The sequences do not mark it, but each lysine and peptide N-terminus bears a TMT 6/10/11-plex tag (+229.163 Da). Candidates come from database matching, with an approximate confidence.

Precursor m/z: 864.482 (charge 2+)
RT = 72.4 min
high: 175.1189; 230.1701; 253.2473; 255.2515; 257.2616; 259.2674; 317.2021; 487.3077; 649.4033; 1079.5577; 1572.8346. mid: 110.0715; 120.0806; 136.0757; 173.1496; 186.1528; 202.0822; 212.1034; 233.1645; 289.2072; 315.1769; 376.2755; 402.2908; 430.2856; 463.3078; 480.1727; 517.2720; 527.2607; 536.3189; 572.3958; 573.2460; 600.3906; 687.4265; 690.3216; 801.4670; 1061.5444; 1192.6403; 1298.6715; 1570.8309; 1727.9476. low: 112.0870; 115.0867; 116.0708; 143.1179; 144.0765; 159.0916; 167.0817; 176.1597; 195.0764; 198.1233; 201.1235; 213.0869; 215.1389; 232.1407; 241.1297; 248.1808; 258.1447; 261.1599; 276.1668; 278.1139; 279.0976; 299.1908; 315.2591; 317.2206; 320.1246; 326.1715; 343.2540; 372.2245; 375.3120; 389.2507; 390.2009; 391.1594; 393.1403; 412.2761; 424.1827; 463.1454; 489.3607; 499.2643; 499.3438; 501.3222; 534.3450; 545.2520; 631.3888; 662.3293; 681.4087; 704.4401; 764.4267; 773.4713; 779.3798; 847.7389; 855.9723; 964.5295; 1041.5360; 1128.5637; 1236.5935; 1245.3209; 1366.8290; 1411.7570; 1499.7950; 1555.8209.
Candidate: SIGISNYDIFLTR
P(correct): 99%
PTMs: only the fixed ones
Theoretical neutral mass: 1726.9457 Da
Matched intensity: 47%
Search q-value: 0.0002
From protein: NADP-dependent D-sorbitol-6-phosphate dehydrogenase (KIW84_074173, A0A9D4VRL4)
Organism: Pisum sativum
Assigned peaks:
- tag ion, 230.1701
- y5, 649.4033
- b8, 1079.5577
- b1, 317.2021
- b3, 487.3077
- y1, 175.1189
- parent, 1727.9476
- imm. F, 120.0806
- imm. Y, 136.0757
- b4, 600.3906
- b6, 801.4670
- a1, 289.2072
- y11, 1298.6715
- b2, 430.2856
- a2, 402.2908
- internal-SNYD, 480.1727
- b5, 687.4265
- a4, 572.3958
- b8-H2O, 1061.5444
- b9, 1192.6403
- y4, 536.3189
- y2, 276.1668
- y12, 1411.7570
- y9, 1128.5637
- imm. R-NH3, 112.0870
- y3-NH3, 372.2245
- b7, 964.5295
- y8, 1041.5360
- internal-NYD, 393.1403
- y6, 764.4267
- a6, 773.4713
- y3, 389.2507
- internal-GIS, 258.1447
- parent-NH3 2+, 855.9723
- y5-H2O, 631.3888
- b2-H2O, 412.2761

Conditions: Derived from Lathyrus oleraceus subsp. oleraceus. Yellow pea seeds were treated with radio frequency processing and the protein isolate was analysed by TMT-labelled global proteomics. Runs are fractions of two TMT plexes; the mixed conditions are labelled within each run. The sample: material: seed protein isolate. Proteins were subjected to digestion with trypsin. Run on Q Exactive.